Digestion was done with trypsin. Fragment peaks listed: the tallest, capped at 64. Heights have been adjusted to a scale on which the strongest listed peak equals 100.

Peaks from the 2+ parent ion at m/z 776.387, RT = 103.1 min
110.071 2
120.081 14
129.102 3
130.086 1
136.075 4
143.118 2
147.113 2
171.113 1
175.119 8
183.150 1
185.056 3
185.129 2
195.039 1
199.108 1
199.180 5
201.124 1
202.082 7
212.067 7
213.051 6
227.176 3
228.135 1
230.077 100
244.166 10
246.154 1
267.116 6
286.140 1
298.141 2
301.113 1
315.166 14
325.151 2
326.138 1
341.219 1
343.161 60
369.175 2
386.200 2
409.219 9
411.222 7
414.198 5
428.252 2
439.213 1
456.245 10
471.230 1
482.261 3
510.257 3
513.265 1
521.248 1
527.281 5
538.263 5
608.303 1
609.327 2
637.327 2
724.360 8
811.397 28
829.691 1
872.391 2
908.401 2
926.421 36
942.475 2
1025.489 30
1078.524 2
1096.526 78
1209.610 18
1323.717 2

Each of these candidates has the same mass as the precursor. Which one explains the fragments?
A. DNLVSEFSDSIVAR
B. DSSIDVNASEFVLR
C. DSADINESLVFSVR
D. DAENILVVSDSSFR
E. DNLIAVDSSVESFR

The answer is DNLIAVDSSVESFR, option E. Series b and y, matched ions: 5 for A, 2 for B, 1 for C, 2 for D and 14 for E.

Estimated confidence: 0.99
Peak labels: b2 (230.08), y10 (1096.53), b3 (343.16), y8 (926.42), y9 (1025.49), y7 (811.40), y11 (1209.61), a3 (315.17), immonium F (120.08), b4 (456.25), y3 (409.22), y6 (724.36), y1 (175.12), a2 (202.08), b2-H2O (212.07), b2-NH3 (213.05), b5 (527.28), y4 (538.26), internal-LI-CO (199.18), internal-LI (227.18), b5-NH3 (510.26), y10-H2O (1078.52), b3-H2O (325.15), internal-AV-CO (143.12), y5 (637.33), a4 (428.25), internal-IA (185.13), b6-NH3 (609.33), internal-NLI (341.22), b3-NH3 (326.14), internal-NL (228.14), internal-AV (171.11), internal-AVD (286.14)